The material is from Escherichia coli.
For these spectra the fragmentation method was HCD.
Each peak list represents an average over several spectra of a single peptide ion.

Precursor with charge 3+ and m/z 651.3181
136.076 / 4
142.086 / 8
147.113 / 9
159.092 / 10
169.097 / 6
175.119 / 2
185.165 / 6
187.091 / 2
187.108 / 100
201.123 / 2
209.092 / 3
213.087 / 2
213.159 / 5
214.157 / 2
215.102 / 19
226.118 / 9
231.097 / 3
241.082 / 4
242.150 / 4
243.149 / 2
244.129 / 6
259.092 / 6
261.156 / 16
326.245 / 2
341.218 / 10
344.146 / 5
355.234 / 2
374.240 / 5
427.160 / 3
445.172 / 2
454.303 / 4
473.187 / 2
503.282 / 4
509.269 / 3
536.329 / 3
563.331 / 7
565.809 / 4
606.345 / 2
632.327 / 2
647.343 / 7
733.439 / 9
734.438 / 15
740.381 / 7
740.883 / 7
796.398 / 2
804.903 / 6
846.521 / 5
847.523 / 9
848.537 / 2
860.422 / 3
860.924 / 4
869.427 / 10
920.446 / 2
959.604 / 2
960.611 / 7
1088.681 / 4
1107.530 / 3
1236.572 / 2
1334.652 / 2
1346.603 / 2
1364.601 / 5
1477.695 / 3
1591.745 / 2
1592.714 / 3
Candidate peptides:
1. DVEEWYIRQTEELNK	confident, 99%
Elemental formula: C86H130N22O30
Calculated monoisotopic mass: 1950.9323 Da
Bonds covered: 11 of 14
Order not fixed by the main ion series: D1-V2, R8-T10
Peak labels: immonium Y = 136.08, y1 = 147.11, immonium W = 159.09, a2 = 187.11, int(TE-H2O) = 213.09, b2 = 215.10, int(TE) = 231.10, int(EE-H2O) = 241.08, y2-H2O = 243.15, y2-NH3 = 244.13, int(EE) = 259.09, y2 = 261.16, b3 = 344.15, y3 = 374.24, int(EEW-H2O) = 427.16, int(EEW) = 445.17, b4 = 473.19, y4 = 503.28, y8++ = 509.27, y9++ = 565.81, y5 = 632.33, y10++ = 647.34, y11++ = 740.38, y11++ isotope = 740.88, y12-NH3++ = 796.40, y12++ = 804.90, y13-H2O++ = 860.42, y13-H2O++ isotope = 860.92, y13++ = 869.43